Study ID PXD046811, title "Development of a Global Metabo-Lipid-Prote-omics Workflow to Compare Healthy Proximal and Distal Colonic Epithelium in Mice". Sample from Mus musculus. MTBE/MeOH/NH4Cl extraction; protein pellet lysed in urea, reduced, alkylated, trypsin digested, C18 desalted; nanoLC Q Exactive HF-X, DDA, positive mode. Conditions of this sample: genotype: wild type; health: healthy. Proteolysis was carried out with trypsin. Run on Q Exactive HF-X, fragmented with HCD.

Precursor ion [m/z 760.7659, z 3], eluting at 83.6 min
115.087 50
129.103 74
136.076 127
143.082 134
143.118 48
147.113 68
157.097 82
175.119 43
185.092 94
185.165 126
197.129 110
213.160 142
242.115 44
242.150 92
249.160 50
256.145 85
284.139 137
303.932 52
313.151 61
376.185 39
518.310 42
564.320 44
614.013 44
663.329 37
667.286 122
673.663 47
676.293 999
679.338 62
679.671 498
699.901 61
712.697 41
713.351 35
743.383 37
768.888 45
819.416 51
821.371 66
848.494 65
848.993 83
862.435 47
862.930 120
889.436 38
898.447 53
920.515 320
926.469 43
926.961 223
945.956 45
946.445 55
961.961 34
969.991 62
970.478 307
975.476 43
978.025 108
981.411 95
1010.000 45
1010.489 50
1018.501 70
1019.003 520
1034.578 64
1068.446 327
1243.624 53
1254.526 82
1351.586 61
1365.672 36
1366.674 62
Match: VLIDPSSGLPNRLPPGAVPPGAR
Estimated confidence: tentative
Fragment ions:
- 920.515: y19 2+
- 213.160: b2
- 185.165: a2
- 978.025: y20 2+
- 1034.578: y21 2+
- 699.901: y14 2+
- 175.119: y1
Another precursor seems to contribute: AAVPSGASTGIYEALELRDNDK, 3+, precursor 759.72. Ions: b2 143.082, y1 147.113, b3 242.150, y3 376.185, y7 889.436, y11 1365.672